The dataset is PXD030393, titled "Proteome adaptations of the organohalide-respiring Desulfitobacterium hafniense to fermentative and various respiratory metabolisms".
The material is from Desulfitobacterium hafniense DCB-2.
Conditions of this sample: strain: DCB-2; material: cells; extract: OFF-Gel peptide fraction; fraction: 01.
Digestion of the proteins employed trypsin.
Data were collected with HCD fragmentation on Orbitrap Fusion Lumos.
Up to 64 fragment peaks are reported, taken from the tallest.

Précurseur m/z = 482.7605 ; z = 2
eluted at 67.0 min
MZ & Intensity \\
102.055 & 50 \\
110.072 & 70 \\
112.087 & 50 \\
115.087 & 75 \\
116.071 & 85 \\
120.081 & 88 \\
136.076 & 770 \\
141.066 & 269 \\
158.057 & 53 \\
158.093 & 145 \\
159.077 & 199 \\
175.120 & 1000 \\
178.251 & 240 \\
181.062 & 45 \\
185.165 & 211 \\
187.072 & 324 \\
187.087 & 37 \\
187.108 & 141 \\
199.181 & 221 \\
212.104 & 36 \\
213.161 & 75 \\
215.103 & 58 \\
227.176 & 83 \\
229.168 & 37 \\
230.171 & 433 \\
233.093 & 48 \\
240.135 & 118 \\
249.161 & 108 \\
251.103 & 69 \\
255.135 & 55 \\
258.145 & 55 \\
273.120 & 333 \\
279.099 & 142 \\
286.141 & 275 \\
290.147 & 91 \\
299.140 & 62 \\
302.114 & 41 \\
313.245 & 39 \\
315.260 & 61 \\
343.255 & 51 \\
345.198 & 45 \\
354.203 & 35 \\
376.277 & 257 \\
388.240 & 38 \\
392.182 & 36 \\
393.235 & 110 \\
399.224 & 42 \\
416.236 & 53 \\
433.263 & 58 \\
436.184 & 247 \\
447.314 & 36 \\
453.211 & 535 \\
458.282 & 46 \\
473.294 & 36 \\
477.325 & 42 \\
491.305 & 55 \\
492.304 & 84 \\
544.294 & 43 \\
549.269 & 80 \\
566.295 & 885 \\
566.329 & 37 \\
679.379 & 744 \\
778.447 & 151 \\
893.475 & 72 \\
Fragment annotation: 175.120 (y_1); 290.147 (y_2); 453.211 (y_3); 566.295 (y_4); 679.379 (y_5); 778.447 (y_6); 893.475 (y_7); 187.072 (b_2); 286.141 (b_3); 399.224 (b_4); 158.093 (y_1-NH3); 273.120 (y_2-NH3); 436.184 (y_3-NH3); 549.269 (y_4-NH3); 159.077 (a_2); 258.145 (a_3); 185.165 (int. VL-CO); 187.108 (int. DV-CO); 199.181 (int. LI-CO); 213.161 (int. VL); 215.103 (int. DV); 227.176 (int. LI); 251.103 (int. YD-CO); 279.099 (int. YD); 392.182 (int. IYD); 112.087 (Imm-R-NH3); 136.076 (Imm-Y)
Candidate: ADVLIYDR, probability 0.99
PTMs: none
Precursor error: +4.0 ppm
Intensity explained: 70%
Cleavages seen: 7 of 7
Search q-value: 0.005
Measured neutral mass: 963.506 Da
Order not fixed by the main ion series: none